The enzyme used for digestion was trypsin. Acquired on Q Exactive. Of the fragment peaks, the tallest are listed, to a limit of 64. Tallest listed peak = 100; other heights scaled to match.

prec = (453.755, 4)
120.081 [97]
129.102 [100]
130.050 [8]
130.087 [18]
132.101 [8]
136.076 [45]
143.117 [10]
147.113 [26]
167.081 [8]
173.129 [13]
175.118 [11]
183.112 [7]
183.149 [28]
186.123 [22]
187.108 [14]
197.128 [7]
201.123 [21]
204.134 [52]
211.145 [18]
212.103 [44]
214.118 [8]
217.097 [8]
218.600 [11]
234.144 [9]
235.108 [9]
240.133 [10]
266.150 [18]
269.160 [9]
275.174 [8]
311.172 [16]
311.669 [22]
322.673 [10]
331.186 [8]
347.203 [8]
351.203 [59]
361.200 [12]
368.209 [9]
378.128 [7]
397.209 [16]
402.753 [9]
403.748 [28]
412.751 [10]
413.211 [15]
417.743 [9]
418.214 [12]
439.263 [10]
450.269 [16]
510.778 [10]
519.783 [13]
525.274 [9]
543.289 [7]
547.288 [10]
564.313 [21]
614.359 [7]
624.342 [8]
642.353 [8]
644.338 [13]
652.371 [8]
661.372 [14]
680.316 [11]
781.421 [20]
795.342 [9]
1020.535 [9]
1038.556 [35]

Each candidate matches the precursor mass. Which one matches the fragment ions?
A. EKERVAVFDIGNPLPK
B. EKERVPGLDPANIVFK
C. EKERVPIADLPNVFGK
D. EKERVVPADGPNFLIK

Answer C: EKERVPIADLPNVFGK. How many b and y ions match? 3 for A, 5 for B, 11 for C and 4 for D.

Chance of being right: 99%
Assigned peaks: 147.113 = y(1) +K; 204.134 = y(2) +G; 351.203 = y(3) +F; 450.269 = y(4) +V; 564.313 = y(5) +N; 661.372 = y(6) +P; 331.186 = y(6)++; 543.289 = b(4); 642.353 = b(5) +V; 1038.556 = b(9); 519.783 = b(9)++; 129.102 = y(1)-H2O; 130.087 = y(1)-NH3; 186.123 = y(2)-H2O; 187.108 = y(2)-NH3; 547.288 = y(5)-NH3; 644.338 = y(6)-NH3; 322.673 = y(6)-NH3++; 240.133 = b(2)-H2O; 525.274 = b(4)-H2O; 624.342 = b(5)-H2O; 361.200 = b(6)-H2O++; 417.743 = b(7)-H2O++; 510.778 = b(9)-H2O++; 614.359 = a(5); 183.149 = internal PI-CO; 197.128 = internal VP; 211.145 = internal PI; 212.103 = internal PN; 214.118 = internal NV; 311.172 = internal PNV; 397.209 = internal PIAD; 120.081 = imm. F